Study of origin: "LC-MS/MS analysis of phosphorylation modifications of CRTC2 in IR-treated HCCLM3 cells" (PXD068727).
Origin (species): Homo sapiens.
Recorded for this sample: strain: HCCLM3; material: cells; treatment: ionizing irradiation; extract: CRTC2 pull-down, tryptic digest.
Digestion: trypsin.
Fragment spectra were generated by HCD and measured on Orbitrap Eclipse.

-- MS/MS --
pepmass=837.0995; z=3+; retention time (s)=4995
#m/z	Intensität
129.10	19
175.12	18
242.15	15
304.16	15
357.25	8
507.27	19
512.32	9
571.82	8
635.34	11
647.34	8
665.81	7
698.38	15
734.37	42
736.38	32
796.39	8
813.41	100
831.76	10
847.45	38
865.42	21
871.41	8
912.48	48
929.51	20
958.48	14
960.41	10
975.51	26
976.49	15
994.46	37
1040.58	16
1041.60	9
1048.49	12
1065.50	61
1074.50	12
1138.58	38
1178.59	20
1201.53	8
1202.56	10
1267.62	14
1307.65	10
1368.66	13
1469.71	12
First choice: RLLEGEDVKTTEYQLSTLEER
Match confidence: 99%
Other possibilities: none in contention
Modified residues: none | Elemental formula: C107H177N29O40 | Mass error: +2.4 ppm | Matched intensity: 53% | Bond coverage: 14 of 20 | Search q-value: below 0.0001 | From protein: Keratin, type I cytoskeletal 20 (KRT20, P35900) | Position in protein: 372-392 | Taxon: Homo sapiens | Order not fixed by the main ion series: R1-E4, G5-E6, T17-E19
Peak assignments:
y1	175.12
y2	304.16
b4	512.32
y5	647.34
b6	698.38
y6	734.37
b7-NH3	796.39
b7	813.41
y7	847.45
b8	912.48
y8-NH3	958.48
y8	975.51
b9	1040.58
y9	1138.58
y10	1267.62
y11	1368.66
y12	1469.71
Another precursor seems to contribute: LQEDKEQMAQQLAEETQGFQR [z=3] - b2 242.15, y4 507.27, y6 736.38, y7 865.42, y8 994.46, y9 1065.50, y10 1178.59